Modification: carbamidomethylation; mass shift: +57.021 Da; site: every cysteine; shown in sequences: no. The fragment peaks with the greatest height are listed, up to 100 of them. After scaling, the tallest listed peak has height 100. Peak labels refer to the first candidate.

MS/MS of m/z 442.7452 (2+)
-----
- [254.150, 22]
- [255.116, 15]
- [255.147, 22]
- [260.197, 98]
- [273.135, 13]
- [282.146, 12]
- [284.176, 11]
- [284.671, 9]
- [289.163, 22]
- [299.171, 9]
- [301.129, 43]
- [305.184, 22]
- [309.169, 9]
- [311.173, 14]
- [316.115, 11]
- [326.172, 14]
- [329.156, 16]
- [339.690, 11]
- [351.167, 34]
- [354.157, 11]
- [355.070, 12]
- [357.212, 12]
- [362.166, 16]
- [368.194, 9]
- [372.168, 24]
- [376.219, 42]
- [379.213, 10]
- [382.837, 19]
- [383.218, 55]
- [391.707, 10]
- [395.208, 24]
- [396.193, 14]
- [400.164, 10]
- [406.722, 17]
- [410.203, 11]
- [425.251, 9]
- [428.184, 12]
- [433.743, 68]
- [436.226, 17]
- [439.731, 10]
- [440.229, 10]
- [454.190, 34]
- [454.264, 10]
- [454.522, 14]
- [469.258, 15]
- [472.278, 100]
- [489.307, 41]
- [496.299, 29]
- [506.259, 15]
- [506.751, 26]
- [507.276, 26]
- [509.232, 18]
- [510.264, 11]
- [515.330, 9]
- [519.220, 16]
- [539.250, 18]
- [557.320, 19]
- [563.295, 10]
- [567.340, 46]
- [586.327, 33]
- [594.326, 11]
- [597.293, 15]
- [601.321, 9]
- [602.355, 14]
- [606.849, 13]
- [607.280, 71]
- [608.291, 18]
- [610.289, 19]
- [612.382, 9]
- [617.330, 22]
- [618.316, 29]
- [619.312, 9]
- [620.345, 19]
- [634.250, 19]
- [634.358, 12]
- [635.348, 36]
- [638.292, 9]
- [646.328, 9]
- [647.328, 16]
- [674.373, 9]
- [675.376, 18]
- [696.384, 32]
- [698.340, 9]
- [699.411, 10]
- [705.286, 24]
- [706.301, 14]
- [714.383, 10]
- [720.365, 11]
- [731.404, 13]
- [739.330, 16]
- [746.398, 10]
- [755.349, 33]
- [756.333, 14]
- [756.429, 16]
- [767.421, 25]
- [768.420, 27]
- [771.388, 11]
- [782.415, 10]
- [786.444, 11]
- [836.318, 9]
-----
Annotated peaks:
260.197 y2
472.278 y4
586.327 y5
699.411 y6
756.429 y7
299.171 b3
510.264 b5
357.212 y3-H2O
454.264 y4-H2O
282.146 b3-NH3
395.208 b4-H2O
396.193 b4-NH3
607.280 b6-H2O
720.365 b7-H2O
433.743 parent-H2O 2+
326.172 PDL internal
Putative peptide: QGLNPDLK
Confidence in the match: 0.99
Modified residues: none; Elemental formula: C38H65N11O13; Calculated monoisotopic mass: 883.4763 Da; Intensity explained: 26%; Cleavages seen: 6 of 7; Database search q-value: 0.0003; From protein: Chromosome partitioning protein ParA (parA, Q1CVJ3); Residues: 190-197; Organism: Myxococcus xanthus; Precursor neutral mass: 883.476 Da; Order not fixed by the main ion series: L7-K8
Likely interfering peptide: QAIDEAEALHAR, charge 3, m/z 441.89; its peaks: y3 383.218, y4 496.299, y5 567.340, y6 696.384, y7 767.421

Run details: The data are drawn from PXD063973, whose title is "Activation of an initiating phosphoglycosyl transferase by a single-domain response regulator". Sample source (organism): Myxococcus xanthus DK 1622. Sample conditions: strain: DK1622 background; material: cells. The digesting enzyme was trypsin. Note that the data were acquired on Orbitrap Exploris 480 with HCD fragmentation.